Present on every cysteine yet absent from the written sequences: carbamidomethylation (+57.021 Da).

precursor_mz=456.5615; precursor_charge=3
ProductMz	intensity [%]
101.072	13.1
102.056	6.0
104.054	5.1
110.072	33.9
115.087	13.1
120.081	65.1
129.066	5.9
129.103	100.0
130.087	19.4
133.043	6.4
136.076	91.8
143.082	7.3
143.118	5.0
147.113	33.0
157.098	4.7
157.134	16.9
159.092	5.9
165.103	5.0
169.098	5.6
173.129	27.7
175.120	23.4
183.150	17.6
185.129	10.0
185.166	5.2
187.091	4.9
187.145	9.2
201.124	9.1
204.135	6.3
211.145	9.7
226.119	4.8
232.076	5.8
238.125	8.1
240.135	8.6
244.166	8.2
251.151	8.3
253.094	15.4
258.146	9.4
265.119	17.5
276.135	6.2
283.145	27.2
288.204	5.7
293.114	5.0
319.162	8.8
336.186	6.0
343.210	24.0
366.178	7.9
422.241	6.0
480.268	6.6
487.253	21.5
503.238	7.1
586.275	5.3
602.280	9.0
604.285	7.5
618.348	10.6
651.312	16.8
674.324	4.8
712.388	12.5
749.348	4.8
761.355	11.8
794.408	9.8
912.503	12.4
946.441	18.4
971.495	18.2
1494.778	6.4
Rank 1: DHLHTLNDFQK (prob. 99%)
Formula: C60H90N18O19
Error: -0.2 ppm
Share of listed intensity explained: 39%
Cleavages seen: 7 of 10
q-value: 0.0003
Measured neutral mass: 1366.663 Da
Residues whose order the peaks leave open: D1-H2, N7-D8, F9-Q10
Marked peaks: 129.103 -> y(1)-H2O; 120.081 -> immonium F; 110.072 -> immonium H; 147.113 -> y(1); 130.087 -> y(1)-NH3; 946.441 -> b(8); 651.312 -> y(5); 253.094 -> b(2); 101.072 -> immonium Q; 258.146 -> y(2)-NH3; 602.280 -> b(10)-H2O 2+; 366.178 -> b(3); 604.285 -> b(5); 503.238 -> b(4); 422.241 -> y(3); 586.275 -> b(5)-H2O

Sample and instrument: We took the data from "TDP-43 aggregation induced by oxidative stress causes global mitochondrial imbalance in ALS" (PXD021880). Derived from Mus musculus. Digestion protease: trypsin. Data acquired on Q Exactive HF. These are deconvoluted peaks, so an ion of higher charge, the precursor included, can appear at its 1+ m/z.